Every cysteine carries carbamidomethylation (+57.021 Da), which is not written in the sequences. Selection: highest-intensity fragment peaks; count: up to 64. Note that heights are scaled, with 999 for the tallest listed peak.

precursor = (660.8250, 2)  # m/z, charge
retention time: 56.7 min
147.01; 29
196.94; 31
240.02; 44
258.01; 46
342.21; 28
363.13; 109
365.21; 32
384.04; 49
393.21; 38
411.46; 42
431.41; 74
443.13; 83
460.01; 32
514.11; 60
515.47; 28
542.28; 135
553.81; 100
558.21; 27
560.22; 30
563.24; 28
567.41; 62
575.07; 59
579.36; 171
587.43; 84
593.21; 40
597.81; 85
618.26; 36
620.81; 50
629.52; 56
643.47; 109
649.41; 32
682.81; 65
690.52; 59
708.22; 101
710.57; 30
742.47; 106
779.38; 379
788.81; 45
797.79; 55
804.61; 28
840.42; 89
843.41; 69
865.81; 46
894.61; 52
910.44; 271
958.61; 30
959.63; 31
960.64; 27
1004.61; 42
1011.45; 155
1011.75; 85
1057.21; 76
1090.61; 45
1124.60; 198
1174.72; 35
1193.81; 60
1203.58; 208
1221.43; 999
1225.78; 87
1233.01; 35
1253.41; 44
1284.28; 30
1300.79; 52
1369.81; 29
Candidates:
* VPLTMAETDSEK | 0.99
Calculated mass: 1319.6279 Da | Mass error: +5.7 ppm | Cleavages seen: 10 of 11 | Protein match: Oxidoreductase domain-containing protein (dnm_073740, A0A975BTD4) | Location: 46-57 | Observed mass: 1319.635 Da
Ions assigned:
m/z 147.01: y1
m/z 363.13: y3
m/z 393.21: b4-18
m/z 411.46: b4
m/z 542.28: b5
m/z 553.81: y10-18^2+
m/z 579.36: y5
m/z 708.22: y6
m/z 742.47: b7
m/z 779.38: y7
m/z 843.41: b8
m/z 910.44: y8
m/z 958.61: b9
m/z 1011.45: y9
m/z 1124.60: y10
m/z 1174.72: b11
m/z 1203.58: y11-18
m/z 1221.43: y11

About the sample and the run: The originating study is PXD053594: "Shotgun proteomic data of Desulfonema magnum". The sample was obtained from Desulfonema magnum str. Montpellier. Cell pellets lysed in urea/thiourea buffer, reduced, alkylated, in-solution trypsin digest (1 µg); nanoLC trap-column with 25 cm C18 column, 240 min gradient; captive spray ESI, amaZon speed ETD ion trap, positive mode, top-20 MS/MS. Proteolytic enzyme: trypsin. Acquisition was done on Bruker Daltonics amaZon series. MS2 resolution: low (0.5 m/z tolerance).